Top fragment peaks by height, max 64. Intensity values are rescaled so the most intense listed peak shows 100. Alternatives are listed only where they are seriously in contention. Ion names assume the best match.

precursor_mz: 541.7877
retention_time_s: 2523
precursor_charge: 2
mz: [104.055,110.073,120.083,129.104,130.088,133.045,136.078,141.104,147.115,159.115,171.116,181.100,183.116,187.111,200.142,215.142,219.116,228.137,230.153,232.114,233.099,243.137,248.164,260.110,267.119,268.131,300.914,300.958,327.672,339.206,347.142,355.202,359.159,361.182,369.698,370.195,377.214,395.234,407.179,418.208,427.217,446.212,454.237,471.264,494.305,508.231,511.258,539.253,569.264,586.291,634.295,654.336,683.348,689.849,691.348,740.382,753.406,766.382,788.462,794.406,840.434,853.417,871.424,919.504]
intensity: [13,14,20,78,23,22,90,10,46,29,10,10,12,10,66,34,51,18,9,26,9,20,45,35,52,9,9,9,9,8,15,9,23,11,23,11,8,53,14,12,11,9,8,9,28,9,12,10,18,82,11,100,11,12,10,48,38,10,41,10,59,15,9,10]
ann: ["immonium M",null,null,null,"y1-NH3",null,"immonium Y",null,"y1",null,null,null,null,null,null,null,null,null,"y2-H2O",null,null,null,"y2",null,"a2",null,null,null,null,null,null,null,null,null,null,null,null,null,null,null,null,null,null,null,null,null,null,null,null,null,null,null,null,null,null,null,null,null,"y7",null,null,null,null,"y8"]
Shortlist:
  YMGEIQITK | high, 98%
Mods: none; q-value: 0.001; Measured neutral mass: 1081.561 Da; Residues the ladder does not order: G3-I7

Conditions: Experimental condition: material: bacterial cells; medium: meat simulation medium; time: exponential growth phase. The digestion used trypsin. Acquisition details: instrument Q Exactive HF-X, fragmentation HCD.